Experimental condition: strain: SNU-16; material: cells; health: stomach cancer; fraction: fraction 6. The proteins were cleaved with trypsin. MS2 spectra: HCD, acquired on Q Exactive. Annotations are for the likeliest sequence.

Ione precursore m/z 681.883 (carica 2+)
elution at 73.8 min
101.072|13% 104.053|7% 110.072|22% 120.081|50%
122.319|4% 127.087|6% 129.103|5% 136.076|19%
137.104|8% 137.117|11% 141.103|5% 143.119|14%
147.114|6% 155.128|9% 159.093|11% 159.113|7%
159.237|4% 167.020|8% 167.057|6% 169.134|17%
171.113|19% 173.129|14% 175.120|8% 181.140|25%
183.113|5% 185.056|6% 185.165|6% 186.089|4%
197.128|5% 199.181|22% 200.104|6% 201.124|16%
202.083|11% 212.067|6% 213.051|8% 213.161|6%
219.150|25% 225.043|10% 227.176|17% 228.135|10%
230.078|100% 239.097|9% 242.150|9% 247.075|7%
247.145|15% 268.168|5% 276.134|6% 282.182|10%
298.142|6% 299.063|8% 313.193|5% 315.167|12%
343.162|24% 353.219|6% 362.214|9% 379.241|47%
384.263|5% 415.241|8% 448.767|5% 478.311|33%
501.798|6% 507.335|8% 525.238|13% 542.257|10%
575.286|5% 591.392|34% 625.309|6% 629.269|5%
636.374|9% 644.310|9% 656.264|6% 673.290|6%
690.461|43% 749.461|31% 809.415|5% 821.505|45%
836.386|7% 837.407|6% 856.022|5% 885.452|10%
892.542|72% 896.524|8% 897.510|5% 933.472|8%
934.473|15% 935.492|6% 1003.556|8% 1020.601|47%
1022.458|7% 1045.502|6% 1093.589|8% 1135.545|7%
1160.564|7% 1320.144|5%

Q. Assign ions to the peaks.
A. b2 230.08; y8 892.54; y3 379.24; y9 1020.60; y7 821.51; y6 690.46; y5 591.39; y4 478.31; y1 181.14; b3 343.16; int(VP-CO) 169.13; imm. Q 101.07; b5-NH3 525.24; a3 315.17; a2 202.08; b8 885.45; int(NI) 228.14; b5 542.26; int(IQ) 242.15; y3-NH3 362.21; int(AMVI) 415.24; b2-NH3 213.05; imm. M 104.05; b2-H2O 212.07; y9-H2O++ 501.80; int(VI-CO) 185.17; int(QA) 200.10; int(VI) 213.16; int(VP) 197.13

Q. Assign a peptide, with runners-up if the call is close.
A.
1. DNIQAMVIVPTR(+6) | near certain